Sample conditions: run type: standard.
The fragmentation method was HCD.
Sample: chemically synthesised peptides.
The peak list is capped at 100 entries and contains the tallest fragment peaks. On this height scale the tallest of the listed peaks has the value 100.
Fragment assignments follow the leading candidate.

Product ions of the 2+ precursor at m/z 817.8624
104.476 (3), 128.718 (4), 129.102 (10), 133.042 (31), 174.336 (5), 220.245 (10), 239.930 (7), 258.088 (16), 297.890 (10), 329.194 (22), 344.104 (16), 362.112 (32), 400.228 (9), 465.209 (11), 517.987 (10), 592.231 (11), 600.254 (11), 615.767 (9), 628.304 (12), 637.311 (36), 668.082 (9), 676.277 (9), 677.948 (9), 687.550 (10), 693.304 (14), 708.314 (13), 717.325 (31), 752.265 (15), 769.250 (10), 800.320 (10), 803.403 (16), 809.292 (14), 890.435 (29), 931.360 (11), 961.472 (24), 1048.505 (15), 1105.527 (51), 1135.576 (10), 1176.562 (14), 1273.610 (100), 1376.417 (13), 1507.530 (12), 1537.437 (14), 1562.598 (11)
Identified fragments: 329.194 (y3), 400.228 (y4), 803.403 (y8), 890.435 (y9), 961.472 (y10), 1048.505 (y11), 1105.527 (y12), 1176.562 (y13), 1273.610 (y14), 637.311 (y14++), 717.325 (y15++), 362.112 (b3), 628.304 (y14-H2O++), 344.104 (b3-H2O), 133.042 (imm(C(cam)))
Leading candidate: NSC(cam)PAGSASSTTNAPGR
Assignment confidence: 0.99
Other possibilities: none close
Elemental formula: C62H103N23O27S | Theoretical neutral mass: 1633.7114 Da | Share of listed intensity explained: 59% | Bond coverage: 10 of 16 | Residues whose order the peaks leave open: N1-S2, S10-N13, P15-R17